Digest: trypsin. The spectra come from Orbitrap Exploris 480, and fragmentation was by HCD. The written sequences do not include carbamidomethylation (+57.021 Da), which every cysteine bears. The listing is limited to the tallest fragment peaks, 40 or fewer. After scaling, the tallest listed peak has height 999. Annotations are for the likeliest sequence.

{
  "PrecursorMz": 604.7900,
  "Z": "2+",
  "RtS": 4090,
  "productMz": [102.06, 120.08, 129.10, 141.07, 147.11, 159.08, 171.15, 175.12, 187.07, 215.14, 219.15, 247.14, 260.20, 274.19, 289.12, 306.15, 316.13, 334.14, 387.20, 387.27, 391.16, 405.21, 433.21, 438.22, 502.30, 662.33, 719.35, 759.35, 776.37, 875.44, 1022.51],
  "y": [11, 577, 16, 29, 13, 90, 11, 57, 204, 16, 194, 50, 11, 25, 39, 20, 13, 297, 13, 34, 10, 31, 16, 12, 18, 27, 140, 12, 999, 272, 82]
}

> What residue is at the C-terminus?
R, that is, arginine.

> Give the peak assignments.
175.12 y1 +R, 274.19 y2 +V, 387.27 y3 +I, 502.30 y4 +D, 662.33 y5 +C, 719.35 y6 +G, 776.37 y7 +G, 875.44 y8 +V, 438.22 y8^2, 1022.51 y9 +F, 187.07 b2 +GE, 334.14 b3 +F, 433.21 b4 +V, 759.35 y7-17, 316.13 b3-18, 159.08 a2, 306.15 a3, 405.21 a4, 219.15 int FV-28, 247.14 int FV, 102.06 E immonium, 120.08 F immonium

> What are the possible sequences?
GEFVGGCDIVR
ID confidence: almost certain, 99%

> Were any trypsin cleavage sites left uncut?
Missed cleavages: none.

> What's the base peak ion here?
The signal at m/z 776.37 corresponds to y7, namely the last 7 residues (GGCDIVR), charge 1+.